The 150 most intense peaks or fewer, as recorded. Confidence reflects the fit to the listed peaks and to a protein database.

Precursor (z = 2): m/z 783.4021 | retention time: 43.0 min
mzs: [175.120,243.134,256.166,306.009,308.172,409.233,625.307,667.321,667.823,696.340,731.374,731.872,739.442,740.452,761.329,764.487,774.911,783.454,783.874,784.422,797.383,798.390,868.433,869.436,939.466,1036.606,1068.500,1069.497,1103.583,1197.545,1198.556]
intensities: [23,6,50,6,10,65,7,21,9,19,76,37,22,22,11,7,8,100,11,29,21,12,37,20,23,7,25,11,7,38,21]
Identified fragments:
175.120 y1 +R
409.233 y3 +PH
625.307 y5 +TD
696.340 y6 +A
797.383 y7 +T
868.433 y8 +A
939.466 y9 +A
1068.500 y10 +E
1197.545 y11 +E
256.166 b3 +AAL
243.134 internal LE
798.390 y7 13C
869.436 y8 13C
1069.497 y10 13C
1198.556 y11 13C
Call: AALLEEAATATDPHR, probability 99%
Modified residues: none
Theoretical neutral mass: 1564.7845 Da
Precursor mass error: +3.3 ppm
Explained intensity: 49%
Backbone bonds with an ion: 10 of 14
From protein: ABC transporter, ATP-binding protein (BruAb1_0711, Q57E48)
Species: Brucella abortus

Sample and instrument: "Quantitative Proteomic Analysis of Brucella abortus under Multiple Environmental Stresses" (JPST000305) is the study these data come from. Material from Brucella abortus was analysed. Sample details: strain: 104-M; material: cells. Proteolysis was carried out with trypsin. For these measurements the instrument was Q Exactive.